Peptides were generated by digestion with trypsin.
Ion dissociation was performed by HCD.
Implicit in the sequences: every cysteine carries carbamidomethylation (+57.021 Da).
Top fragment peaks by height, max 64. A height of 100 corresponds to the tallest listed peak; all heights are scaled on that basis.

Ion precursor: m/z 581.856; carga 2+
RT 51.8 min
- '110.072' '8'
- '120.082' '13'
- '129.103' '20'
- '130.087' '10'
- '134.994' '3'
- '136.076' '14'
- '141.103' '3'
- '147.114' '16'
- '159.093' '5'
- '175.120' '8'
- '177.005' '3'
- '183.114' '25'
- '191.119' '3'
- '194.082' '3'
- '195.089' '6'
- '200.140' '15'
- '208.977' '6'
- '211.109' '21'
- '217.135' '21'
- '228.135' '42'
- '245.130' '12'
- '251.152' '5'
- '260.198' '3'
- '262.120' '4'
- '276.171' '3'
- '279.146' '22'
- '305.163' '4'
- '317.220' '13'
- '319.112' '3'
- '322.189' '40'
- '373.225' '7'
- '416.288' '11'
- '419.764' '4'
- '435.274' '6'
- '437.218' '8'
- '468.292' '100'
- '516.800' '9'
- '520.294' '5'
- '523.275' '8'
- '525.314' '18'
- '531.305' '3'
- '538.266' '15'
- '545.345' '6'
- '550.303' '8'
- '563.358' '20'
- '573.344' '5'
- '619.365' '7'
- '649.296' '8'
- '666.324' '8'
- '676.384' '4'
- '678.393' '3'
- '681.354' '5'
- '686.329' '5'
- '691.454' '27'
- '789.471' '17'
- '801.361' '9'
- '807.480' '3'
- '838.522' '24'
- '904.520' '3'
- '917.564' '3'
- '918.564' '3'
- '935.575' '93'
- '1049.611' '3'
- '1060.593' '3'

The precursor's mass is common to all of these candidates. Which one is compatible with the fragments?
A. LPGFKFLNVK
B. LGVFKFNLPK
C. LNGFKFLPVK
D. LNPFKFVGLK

LNPFKFVGLK, option D. Matches among the b and y ions: 3 for A, 4 for B, 6 for C and 13 for D.

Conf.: very high, 99%
Fragment assignments:
147.11 y1
260.20 y2
317.22 y3
416.29 y4
563.36 y5
691.45 y6
838.52 y7
419.76 y7 2+
935.58 y8
468.29 y8 2+
1049.61 y9
525.31 y9 2+
228.14 b2
129.10 y1-H2O
130.09 y1-NH3
516.80 y9-NH3 2+
211.11 b2-NH3
200.14 a2
573.34 p-NH3 2+
217.14 internal PF-CO
245.13 internal PF
276.17 internal FK
373.23 internal PFK
520.29 internal PFKF
619.37 internal PFKFV
676.38 internal PFKFVG
120.08 immonium F